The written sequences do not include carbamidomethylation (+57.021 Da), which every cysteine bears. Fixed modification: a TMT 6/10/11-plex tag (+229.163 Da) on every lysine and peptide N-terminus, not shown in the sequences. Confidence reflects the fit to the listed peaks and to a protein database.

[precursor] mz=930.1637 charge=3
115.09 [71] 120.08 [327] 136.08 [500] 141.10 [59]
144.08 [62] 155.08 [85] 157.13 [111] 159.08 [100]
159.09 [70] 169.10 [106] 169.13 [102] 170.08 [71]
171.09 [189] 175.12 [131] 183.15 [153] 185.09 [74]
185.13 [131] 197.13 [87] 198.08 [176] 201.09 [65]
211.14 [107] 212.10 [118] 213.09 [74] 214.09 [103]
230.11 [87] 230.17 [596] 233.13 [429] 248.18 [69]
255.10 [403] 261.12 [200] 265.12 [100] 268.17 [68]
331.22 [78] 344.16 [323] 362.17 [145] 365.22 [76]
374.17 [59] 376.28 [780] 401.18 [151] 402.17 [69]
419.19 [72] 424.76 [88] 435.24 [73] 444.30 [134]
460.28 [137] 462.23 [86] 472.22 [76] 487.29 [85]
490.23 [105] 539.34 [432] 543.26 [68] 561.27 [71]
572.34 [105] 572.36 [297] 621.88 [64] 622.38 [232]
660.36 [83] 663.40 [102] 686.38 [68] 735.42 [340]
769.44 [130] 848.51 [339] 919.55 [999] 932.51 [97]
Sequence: TLQYIAPYTGAALAEYFM(ox)YK
Estimated confidence: 90%
Modifications: oxidation on M18
Calculated mass: 2787.4599 Da
Mass error: +3.4 ppm
Intensity explained: 57%
Backbone bonds with an ion: 9 of 19
Identified fragments: 120.08 (imm(F)), 136.08 (imm(Y)), 212.10 (internal TGA-H2O), 230.11 (internal TGA), 230.17 (intact tag), 331.22 (b_1), 344.16 (internal PYT-H2O), 362.17 (internal PYT), 376.28 (y_1), 419.19 (internal PYTG), 444.30 (b_2), 490.23 (internal PYTGA), 539.34 (y_2), 561.27 (internal PYTGAA), 572.36 (b_3), 622.38 (y_3-CH4SO), 686.38 (y_3), 735.42 (b_4), 769.44 (y_4-CH4SO), 848.51 (b_5), 919.55 (b_6), 932.51 (y_5-CH4SO)

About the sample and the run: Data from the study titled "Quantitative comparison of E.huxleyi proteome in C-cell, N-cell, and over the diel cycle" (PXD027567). The biological source of the sample is Emiliania huxleyi. Proteins were cut into peptides with trypsin. MS instrument: Q Exactive HF | fragmentation: HCD.